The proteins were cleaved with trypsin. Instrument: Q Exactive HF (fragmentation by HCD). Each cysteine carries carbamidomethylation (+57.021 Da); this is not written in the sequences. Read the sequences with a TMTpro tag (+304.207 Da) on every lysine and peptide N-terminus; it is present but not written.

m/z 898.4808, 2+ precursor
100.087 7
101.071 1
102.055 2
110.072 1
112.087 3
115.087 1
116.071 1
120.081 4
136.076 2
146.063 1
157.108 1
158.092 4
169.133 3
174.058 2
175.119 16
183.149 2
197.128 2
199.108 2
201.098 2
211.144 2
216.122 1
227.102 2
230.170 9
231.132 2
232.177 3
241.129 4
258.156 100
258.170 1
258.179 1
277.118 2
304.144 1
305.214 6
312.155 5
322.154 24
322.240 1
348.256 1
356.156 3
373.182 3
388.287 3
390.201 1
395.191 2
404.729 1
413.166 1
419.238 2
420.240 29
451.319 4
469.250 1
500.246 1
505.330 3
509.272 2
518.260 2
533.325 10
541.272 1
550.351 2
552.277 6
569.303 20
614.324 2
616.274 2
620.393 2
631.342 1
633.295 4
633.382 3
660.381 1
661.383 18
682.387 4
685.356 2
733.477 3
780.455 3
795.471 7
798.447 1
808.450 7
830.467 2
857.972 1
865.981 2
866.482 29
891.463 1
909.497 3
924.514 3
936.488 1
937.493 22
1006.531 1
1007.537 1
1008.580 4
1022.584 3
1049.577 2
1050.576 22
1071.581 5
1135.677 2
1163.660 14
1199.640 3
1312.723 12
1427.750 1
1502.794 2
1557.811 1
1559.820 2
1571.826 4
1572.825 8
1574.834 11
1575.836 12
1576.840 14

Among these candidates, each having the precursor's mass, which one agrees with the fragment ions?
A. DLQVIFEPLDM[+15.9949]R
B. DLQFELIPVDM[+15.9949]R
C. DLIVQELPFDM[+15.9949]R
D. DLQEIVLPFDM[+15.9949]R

Candidate B. b and y ion matches: 5 for A, 10 for B, 4 for C and 6 for D.

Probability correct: 0.99
Fragment assignments:
258.156	y2-64
866.482	parent-64(2+)
420.240	b1
322.154	y2
1050.576	b6
937.493	b5
569.303	y5-64
661.383	b3
175.119	y1
1163.660	b7
1312.723	y11-64
533.325	b2
808.450	b4
795.471	y7-64
305.214	intact tag
1071.581	y9-64
312.155	PVD internal
158.092	y1-17
633.295	y5
120.081	imm. F
682.387	y6-64
780.455	a4
633.382	a3
112.087	imm. R-17
909.497	a5
924.514	y8-64
1199.640	y10-64
1022.584	a6
373.182	y3-64
505.330	a2
102.055	imm. E
518.260	LQFE internal
616.274	y5-17
390.201	FEL internal
157.108	y1-18
304.144	y2-18
101.071	imm. Q